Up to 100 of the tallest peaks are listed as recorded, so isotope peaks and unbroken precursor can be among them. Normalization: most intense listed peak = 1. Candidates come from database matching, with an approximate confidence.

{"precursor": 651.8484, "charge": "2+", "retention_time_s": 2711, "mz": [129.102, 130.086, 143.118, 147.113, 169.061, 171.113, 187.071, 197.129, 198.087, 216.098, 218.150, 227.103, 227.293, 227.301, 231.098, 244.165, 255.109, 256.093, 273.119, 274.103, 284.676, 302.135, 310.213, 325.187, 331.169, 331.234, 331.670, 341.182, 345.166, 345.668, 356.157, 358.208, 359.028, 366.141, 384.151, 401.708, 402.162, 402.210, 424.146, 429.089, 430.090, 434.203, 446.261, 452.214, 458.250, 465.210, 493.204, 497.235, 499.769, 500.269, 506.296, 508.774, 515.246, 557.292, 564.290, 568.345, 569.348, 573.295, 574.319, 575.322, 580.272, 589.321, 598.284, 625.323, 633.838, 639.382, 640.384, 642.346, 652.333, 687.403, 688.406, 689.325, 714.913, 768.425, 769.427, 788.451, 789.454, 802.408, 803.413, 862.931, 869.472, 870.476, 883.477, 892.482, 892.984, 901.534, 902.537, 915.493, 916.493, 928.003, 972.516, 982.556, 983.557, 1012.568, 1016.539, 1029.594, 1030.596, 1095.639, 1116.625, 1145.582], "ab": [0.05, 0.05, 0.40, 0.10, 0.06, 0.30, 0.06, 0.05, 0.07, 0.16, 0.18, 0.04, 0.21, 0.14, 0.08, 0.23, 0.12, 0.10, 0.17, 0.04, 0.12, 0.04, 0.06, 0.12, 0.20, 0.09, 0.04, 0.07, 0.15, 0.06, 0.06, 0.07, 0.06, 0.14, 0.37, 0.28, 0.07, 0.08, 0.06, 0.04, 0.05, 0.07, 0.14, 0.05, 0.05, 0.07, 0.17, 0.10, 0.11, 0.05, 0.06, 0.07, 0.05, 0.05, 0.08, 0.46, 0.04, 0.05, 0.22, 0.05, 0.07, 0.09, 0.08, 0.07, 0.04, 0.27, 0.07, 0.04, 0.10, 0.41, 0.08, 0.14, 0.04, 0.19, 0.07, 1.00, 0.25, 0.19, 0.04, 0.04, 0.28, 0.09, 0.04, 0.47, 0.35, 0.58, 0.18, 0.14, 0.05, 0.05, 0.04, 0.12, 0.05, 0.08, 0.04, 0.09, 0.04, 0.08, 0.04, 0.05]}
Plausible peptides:
1) EGSQLTLQDLAK 99%
Elemental formula: C55H95N15O21
Theoretical neutral mass: 1301.6827 Da
Mass error: -0.3 ppm
Cleavages seen: 10 of 11
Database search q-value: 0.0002
Precursor neutral mass: 1301.682 Da
Residues whose order the peaks leave open: E1-G2
Peak annotations: y1-H2O 129.102; y1-NH3 130.086; y1 147.113; b2-H2O 169.061; b2 187.071; y2 218.150; internal-GSQ-H2O 255.109; b3-H2O 256.093; internal-GSQ 273.119; b3 274.103; y3 331.234; b4-H2O 384.151; b4 402.162; y4 446.261; b5-H2O 497.235; y9-H2O(2+) 506.296; b5 515.246; y5-NH3 557.292; y5 574.319; y5 iso1 575.322; b6-H2O 598.284; y6 687.403; y6 iso1 688.406; y7 788.451; y7 iso1 789.454; y8 901.534; y8 iso1 902.537; y9-NH3 1012.568; y9 1029.594; y9 iso1 1030.596; y10 1116.625
Looks chimeric with: VAPEEHPVLLTEAPLNPK, 3+, precursor 652.03. Ions: b2 171.113; y2 244.165; y3 358.208; y5 568.345; y6 639.382; y7 768.425; y8 869.472; b9 972.516; y9 982.556; y10 1095.639

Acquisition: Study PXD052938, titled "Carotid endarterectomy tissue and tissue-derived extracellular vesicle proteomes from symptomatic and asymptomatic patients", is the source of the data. Origin (species): Homo sapiens. Digestion: trypsin. Measured on Orbitrap Exploris 480 (HCD).